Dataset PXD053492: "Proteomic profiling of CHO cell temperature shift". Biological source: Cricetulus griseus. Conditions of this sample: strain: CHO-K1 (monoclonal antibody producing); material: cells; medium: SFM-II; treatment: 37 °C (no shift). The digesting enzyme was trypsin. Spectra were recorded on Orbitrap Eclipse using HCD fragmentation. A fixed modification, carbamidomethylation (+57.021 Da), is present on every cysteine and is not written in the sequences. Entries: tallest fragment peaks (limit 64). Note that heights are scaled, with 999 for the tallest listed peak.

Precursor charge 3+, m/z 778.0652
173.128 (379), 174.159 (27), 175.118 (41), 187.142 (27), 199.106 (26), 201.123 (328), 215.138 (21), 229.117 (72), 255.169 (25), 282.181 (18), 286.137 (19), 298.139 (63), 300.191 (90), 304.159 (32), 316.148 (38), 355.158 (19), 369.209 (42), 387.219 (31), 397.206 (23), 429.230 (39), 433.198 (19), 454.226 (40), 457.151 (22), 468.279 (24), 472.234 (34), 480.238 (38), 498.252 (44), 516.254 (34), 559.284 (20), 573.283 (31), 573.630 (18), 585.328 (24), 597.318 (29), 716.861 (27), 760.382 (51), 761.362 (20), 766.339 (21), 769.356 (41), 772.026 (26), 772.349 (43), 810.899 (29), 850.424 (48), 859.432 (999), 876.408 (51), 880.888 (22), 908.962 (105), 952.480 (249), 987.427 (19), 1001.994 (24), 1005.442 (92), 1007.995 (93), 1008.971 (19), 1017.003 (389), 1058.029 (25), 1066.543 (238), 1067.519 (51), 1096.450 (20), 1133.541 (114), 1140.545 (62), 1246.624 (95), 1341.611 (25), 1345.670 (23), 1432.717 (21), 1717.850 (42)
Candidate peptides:
  SLVESVPTSSVIKESNIEEER: high, 99%
Chemical formula: C98H166N26O39; Precursor mass error: -2.9 ppm; Intensity explained: 83%; Bonds covered: 15 of 20; Order taken from the database: S1-L2, S10-V11, S15-E18
Assignments: 175.118 (y1) | 304.159 (y2) | 433.198 (y3) | 876.408 (y7) | 1005.442 (y8) | 1133.541 (y9) | 1246.624 (y10) | 1432.717 (y12) | 716.861 (y12++) | 760.382 (y13++) | 810.899 (y14++) | 1717.850 (y15) | 859.432 (y15++) | 908.962 (y16++) | 952.480 (y17++) | 1017.003 (y18++) | 1066.543 (y19++) | 201.123 (b2) | 300.191 (b3) | 429.230 (b4) | 772.349 (y6-NH3) | 987.427 (y8-H2O) | 850.424 (y15-H2O++) | 1007.995 (y18-H2O++) | 1058.029 (y19-NH3++) | 282.181 (b3-H2O) | 498.252 (b5-H2O) | 597.318 (b6-H2O) | 173.128 (a2) | 199.106 (int. PT) | 229.117 (int. VE) | 286.137 (int. PTS) | 298.139 (int. VES-H2O) | 316.148 (int. VES) | 387.219 (int. SSVI)